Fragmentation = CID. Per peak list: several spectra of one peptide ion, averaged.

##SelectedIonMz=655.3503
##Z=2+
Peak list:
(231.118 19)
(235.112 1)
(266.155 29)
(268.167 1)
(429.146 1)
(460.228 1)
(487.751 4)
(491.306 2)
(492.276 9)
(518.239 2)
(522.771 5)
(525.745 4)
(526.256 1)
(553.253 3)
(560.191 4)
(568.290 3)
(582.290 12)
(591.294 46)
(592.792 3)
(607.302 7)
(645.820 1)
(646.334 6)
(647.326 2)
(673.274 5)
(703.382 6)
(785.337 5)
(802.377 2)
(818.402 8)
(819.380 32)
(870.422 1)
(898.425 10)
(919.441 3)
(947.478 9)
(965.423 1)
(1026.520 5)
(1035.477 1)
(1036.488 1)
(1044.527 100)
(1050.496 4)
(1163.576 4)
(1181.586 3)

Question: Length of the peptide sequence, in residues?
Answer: Its length is 11 residues.

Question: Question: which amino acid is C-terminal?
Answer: K (lysine).

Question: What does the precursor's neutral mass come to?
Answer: First m/z − 1.00728, then × 2: 1308.686 Da.

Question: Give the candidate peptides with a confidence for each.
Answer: KHPKPDDTMLK
How sure: 99%
Could also be: none found

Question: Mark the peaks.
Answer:
492.276 → y(4)
607.302 → y(5)
819.380 → y(7)
947.478 → y(8)
1044.527 → y(9)
522.771 → y(9)^2
1181.586 → y(10)
591.294 → y(10)^2
266.155 → b(2)
491.306 → b(4)
703.382 → b(6)
818.402 → b(7)
919.441 → b(8)
460.228 → b(8)^2
1050.496 → b(9)
525.745 → b(9)^2
1163.576 → b(10)
582.290 → b(10)^2
1026.520 → y(9)-H2O
646.334 → precursor-H2O^2
235.112 → internal HP
553.253 → internal PKPDD
560.191 → internal PDDTM
673.274 → internal PDDTML
526.256 → b(9)^2 isotope